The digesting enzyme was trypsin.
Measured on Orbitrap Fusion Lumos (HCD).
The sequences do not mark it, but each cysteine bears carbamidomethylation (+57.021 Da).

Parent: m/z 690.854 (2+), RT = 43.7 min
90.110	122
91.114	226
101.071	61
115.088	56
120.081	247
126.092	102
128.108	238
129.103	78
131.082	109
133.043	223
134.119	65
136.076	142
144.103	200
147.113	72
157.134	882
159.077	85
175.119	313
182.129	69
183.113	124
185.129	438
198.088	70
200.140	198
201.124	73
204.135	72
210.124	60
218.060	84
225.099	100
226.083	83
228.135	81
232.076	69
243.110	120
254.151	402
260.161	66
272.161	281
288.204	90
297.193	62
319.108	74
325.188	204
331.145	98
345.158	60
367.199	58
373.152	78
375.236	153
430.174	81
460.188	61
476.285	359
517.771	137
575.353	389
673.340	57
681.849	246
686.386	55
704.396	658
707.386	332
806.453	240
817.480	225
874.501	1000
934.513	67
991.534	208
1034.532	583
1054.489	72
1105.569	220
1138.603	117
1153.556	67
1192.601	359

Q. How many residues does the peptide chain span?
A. It has 12 residues.

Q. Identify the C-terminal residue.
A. Arginine, written R.

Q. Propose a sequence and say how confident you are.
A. QNFGQVSNAFIR (high, 99%)

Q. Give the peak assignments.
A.
101.071 a1
120.081 imm(F)
175.119 y1
225.099 b2-H2O
226.083 b2-NH3
243.110 b2
288.204 y2
373.152 b3-NH3
430.174 b4-NH3
681.849 p-H2O++
707.386 y6
806.453 y7
934.513 y8
991.534 y9
1138.603 y10